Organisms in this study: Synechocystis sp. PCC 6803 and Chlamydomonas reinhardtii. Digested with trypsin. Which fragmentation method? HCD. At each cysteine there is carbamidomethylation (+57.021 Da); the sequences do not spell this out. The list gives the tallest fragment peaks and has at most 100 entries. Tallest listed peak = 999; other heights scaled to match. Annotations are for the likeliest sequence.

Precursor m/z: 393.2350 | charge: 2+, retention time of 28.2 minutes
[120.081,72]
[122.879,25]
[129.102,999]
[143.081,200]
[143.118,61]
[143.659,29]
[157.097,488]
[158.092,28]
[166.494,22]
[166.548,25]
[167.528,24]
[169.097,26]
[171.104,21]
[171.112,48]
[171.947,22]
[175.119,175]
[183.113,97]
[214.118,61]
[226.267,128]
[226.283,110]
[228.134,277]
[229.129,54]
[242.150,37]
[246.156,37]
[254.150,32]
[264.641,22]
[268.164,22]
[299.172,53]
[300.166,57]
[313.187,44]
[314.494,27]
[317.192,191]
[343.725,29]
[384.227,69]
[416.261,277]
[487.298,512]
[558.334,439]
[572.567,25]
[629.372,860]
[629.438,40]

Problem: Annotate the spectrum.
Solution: 175.12 [y1]; 246.16 [y2]; 317.19 [y3]; 416.26 [y4]; 487.30 [y5]; 558.33 [y6]; 629.37 [y7]; 157.10 [b2]; 228.13 [b3]; 299.17 [b4]; 158.09 [y1-NH3]; 229.13 [y2-NH3]; 300.17 [y3-NH3]; 129.10 [a2]; 384.23 [parent-H2O 2+]; 143.08 [internal AA]; 143.12 [internal VA-CO]; 171.11 [internal VA]; 214.12 [internal AAA]; 242.15 [internal VAA]; 313.19 [internal VAAA]

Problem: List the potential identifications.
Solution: GVAAAVAAR - high, 99%

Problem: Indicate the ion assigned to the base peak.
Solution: The signal at m/z 129.102 corresponds to a2, namely the first 2 residues (GV), charge 1+, minus CO.

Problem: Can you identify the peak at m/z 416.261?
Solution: The ion at m/z 416.261 is y4, corresponding to the last 4 residues (VAAR), charge 1+.

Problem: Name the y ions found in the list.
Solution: y1, y2, y3, y4, y5, y6 and y7.

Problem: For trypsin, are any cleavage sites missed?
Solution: The peptide contains none.